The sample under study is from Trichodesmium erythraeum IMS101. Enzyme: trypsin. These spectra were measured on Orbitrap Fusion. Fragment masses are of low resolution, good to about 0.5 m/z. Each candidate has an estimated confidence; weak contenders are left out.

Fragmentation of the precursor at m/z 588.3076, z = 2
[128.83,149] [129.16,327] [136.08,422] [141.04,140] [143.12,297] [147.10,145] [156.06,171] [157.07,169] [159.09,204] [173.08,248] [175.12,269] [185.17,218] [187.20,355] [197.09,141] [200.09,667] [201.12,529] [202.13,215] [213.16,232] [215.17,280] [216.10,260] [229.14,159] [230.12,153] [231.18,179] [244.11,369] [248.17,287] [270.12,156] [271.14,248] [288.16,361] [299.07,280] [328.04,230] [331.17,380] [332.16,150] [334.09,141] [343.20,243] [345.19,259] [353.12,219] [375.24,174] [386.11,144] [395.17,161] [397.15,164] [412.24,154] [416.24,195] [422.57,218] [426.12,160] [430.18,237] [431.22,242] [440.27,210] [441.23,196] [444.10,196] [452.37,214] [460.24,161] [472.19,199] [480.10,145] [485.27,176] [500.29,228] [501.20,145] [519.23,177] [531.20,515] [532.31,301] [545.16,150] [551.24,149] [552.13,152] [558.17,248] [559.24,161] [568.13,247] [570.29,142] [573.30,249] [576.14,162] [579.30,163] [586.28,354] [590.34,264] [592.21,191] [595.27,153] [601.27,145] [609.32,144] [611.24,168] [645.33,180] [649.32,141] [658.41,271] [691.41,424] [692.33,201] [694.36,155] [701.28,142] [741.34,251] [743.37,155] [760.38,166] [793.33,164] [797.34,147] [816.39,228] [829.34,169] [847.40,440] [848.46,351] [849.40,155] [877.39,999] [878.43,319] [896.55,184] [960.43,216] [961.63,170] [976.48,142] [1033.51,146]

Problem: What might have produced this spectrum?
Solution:
1. AAGVWTQDVTK (prob. 99%)

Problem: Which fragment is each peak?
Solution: 129.16 y1-H2O, 143.12 b2, 147.10 y1, 159.09 imm(W), 200.09 b3, 231.18 y2-NH3, 248.17 y2, 271.14 a4, 299.07 b4, 485.27 b5, 573.30 y5-NH3, 579.30 prec-H2O^2+, 586.28 b6, 590.34 y5, 691.41 y6, 692.33 y6 isotope, 829.34 b8, 877.39 y7, 878.43 y7 isotope, 976.48 y8, 1033.51 y9

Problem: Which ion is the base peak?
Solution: m/z 877.39 is y7: the last 7 residues (WTQDVTK), charge 1+.